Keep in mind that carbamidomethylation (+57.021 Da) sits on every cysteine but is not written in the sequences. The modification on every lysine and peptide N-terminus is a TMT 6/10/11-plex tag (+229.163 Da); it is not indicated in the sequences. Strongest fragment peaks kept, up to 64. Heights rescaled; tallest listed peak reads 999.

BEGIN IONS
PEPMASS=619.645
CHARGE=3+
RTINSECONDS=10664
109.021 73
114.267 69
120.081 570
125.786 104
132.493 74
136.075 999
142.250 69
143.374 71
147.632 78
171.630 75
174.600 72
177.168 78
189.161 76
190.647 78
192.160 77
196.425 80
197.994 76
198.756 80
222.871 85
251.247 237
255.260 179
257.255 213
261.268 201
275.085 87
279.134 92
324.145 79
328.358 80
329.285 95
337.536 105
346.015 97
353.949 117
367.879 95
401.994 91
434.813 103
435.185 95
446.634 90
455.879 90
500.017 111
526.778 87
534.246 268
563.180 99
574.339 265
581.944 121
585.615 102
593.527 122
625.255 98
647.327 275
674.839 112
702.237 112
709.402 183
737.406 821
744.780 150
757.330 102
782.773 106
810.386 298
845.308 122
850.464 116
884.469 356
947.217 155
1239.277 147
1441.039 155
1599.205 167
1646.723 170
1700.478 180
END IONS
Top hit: SVSAYFYYLAQCR
Chance of being right: 0.99
Not ruled out: none
Molecular formula: C83[13C]4H126N19[15N]O23S; Theoretical neutral mass: 1855.9130 Da; Intensity explained: 40%; Cleavages seen: 6 of 12; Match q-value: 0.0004; Protein match: High mobility group protein B1 (MGAL_10B052836, A0A8B6BX65); Order taken from the database: S1-A4, A10-R13
Peak identities: 120.081 (imm F), 136.075 (imm Y), 534.246 (y4), 574.339 (b4), 647.327 (y5), 709.402 (a5), 737.406 (b5), 810.386 (y6), 884.469 (b6)

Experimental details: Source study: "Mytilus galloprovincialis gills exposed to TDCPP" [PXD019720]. The sample analysed here came from Mytilus galloprovincialis. Sample details: run type: fraction series; material: gills; mixed conditions: control, solvent control (acetone) and TDCPP 10 µg/L at 7 and 28 days; extract: high pH reversed-phase peptide fraction; fraction: fraction 8. Digested with trypsin. The measurements were made on LTQ Orbitrap Elite.